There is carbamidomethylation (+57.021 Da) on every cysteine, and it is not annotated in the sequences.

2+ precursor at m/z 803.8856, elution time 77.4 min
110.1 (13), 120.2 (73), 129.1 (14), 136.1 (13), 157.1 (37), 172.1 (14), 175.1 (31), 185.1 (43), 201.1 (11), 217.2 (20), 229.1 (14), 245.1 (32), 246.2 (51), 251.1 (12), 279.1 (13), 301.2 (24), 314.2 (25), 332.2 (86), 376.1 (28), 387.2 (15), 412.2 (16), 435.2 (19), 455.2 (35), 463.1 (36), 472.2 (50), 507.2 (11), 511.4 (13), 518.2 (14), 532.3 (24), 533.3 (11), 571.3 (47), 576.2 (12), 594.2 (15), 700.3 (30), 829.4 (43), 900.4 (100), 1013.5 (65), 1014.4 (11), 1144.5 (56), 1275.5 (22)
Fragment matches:
* 175.1 = y1 +R
* 246.2 = y2 +A
* 472.2 = y4 +PE
* 571.3 = y5 +V
* 700.3 = y6 +E
* 829.4 = y7 +E
* 900.4 = y8 +A
* 1013.5 = y9 +L
* 507.2 = y9^2+
* 1144.5 = y10 +M
* 1275.5 = y11 +M
* 185.1 = b2 +SP
* 332.2 = b3 +F
* 463.1 = b4 +M
* 594.2 = b5 +M
* 229.1 = y2-17
* 455.2 = y4-17
* 314.2 = b3-18
* 576.2 = b5-18
* 157.1 = a2
* 435.2 = a4
* 120.2 = Imm-F
* 1014.4 = y9 iso1
Ranking:
1. SPFMMLAEEVPEAR	very high, 99%
Modified residues: none | Elemental formula: C70H111N17O22S2 | Calculated monoisotopic mass: 1605.7531 Da | Matched intensity: 76% | Bonds covered: 11 of 13 | Observed mass: 1605.757 Da | Order not shown by the fragments: S1-P2, P11-E12

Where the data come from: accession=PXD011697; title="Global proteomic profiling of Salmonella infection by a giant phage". The sample was prepared from Salmonella phage SPN3US. Protein digestion was performed with trypsin. The mass spectrometer used for acquisition was Orbitrap Fusion Lumos. Expect fragment mass errors of up to 0.5 m/z.